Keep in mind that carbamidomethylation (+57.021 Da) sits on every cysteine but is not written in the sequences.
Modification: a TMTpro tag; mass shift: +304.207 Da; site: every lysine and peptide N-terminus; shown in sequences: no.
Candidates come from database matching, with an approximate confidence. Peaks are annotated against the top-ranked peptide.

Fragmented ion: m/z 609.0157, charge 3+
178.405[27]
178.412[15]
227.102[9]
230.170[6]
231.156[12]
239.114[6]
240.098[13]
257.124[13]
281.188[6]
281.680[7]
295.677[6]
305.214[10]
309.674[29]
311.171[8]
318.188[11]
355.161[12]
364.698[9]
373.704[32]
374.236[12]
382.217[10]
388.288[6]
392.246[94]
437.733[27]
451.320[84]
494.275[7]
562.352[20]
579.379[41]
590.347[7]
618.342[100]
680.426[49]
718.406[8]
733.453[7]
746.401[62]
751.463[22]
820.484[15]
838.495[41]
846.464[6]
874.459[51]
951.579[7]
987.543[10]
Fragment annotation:
* 451.320 = y1
* 579.379 = y2
* 680.426 = y3
* 751.463 = y4
* 838.495 = y5
* 951.579 = y6
* 392.246 = b1
* 618.342 = b3
* 746.401 = b4
* 874.459 = b5
* 987.543 = b6
* 562.352 = y2-NH3
* 281.680 = y2-NH3^2
* 733.453 = y4-H2O
* 820.484 = y5-H2O
* 590.347 = a3
* 718.406 = a4
* 846.464 = a5
* 227.102 = PE internal
* 257.124 = QQ internal
* 355.161 = PEQ internal
* 305.214 = tag ion
What it could be:
1) SPEQQLSATQK - 99%
PTMs: only the fixed ones
Molecular formula: C66[13C]14H135N17[15N]4O26
Theoretical neutral mass: 1824.0238 Da
Intensity explained: 74%
Protein: Importin subunit alpha-5 (KPNA1, P52294)
Precursor neutral mass: 1824.025 Da
Residues the ladder does not order: P2-E3

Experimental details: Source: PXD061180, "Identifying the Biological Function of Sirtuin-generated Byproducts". The origin of the sample is Homo sapiens. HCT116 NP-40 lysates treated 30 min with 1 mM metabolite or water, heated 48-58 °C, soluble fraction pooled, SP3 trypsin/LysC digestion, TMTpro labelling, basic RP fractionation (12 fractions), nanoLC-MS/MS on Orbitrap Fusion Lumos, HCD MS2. The sample: strain: HCT116; material: cell lysate; extract: soluble fraction after 48-58 °C heat gradient; multiplexed treatments: water control, O-acetyl-ADP-ribose, ADP-ribose, nicotinamide, NAD, AMP (1 mM each). Protease: trypsin. MS instrument: Orbitrap Fusion Lumos | fragmentation: HCD.